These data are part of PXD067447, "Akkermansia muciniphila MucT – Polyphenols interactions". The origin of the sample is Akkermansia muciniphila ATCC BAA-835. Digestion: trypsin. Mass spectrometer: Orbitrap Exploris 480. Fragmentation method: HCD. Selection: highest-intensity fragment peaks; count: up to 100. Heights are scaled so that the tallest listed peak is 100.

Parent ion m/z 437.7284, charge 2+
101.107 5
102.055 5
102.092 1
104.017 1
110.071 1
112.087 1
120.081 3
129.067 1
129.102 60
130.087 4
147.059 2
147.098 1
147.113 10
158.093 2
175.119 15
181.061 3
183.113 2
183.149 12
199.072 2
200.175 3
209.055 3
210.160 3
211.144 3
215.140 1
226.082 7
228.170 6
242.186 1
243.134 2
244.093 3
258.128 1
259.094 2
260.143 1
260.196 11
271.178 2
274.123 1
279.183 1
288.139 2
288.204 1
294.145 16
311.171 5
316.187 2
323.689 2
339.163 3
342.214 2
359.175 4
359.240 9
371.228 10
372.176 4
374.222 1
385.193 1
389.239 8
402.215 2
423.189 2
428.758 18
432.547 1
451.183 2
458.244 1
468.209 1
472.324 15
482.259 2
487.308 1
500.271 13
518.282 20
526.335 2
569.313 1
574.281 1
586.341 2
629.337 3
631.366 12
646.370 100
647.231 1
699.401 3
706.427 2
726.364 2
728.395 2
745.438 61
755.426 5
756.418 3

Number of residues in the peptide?
7 amino acid residues.

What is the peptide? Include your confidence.
ENIEELK [99%]

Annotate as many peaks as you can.
imm(K)	101.107
a1	102.055
y1-H2O	129.102
y1-NH3	130.087
y1	147.113
b2-H2O	226.082
y2-H2O	242.186
b2	244.093
y2	260.196
y5++	316.187
b3-H2O	339.163
y3-H2O	371.228
IEE internal	372.176
y3	389.239
b4-H2O	468.209
y4-H2O	500.271
y4	518.282
y5	631.366
Apparently also in the isolation window: KMAAAILR [z=2] - y1 175.119, b2 260.143, y2 288.204, b4 402.215, y4 472.324, b6 586.341, y7 745.438